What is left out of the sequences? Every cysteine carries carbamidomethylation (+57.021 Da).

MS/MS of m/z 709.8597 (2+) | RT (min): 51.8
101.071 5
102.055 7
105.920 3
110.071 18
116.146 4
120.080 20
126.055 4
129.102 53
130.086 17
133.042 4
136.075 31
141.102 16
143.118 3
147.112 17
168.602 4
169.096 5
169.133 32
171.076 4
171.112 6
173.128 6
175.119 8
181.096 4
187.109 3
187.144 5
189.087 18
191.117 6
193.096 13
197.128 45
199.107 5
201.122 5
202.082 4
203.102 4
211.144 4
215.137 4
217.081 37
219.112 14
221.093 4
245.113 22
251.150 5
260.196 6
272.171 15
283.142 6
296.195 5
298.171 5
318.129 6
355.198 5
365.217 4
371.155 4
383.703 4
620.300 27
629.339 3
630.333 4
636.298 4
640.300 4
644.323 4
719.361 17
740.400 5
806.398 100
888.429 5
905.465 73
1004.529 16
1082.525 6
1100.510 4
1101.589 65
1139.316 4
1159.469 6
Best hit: SETPVVSVTEQSR [very high]
Modified residues: none | Calculated mass: 1417.7049 Da | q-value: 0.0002 | Neutral mass: 1417.705 Da
Ions assigned:
Q immonium	101.071
E immonium	102.055
int VS-H2O	169.096
int PV-CO	169.133
int TP-CO	171.112
int VT-CO	173.128
y1	175.119
int TP-H2O	181.096
int VS	187.109
a2	189.087
int PV	197.128
int TP	199.107
int VT	201.122
b2	217.081
int PVV	296.195
b3	318.129
y5	620.300
y6	719.361
y7	806.398
y8-NH3	888.429
y8	905.465
y9	1004.529
y10	1101.589

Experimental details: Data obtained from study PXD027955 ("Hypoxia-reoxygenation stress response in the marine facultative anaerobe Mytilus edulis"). The sample analysed here came from Mytilus edulis. The sample: material: digestive gland mitochondria; extract: phosphoprotein enrichment; treatment: hypoxia-reoxygenation (10 min anoxia, 15 min reoxygenation). The protease here was trypsin. Source instrument: Q Exactive.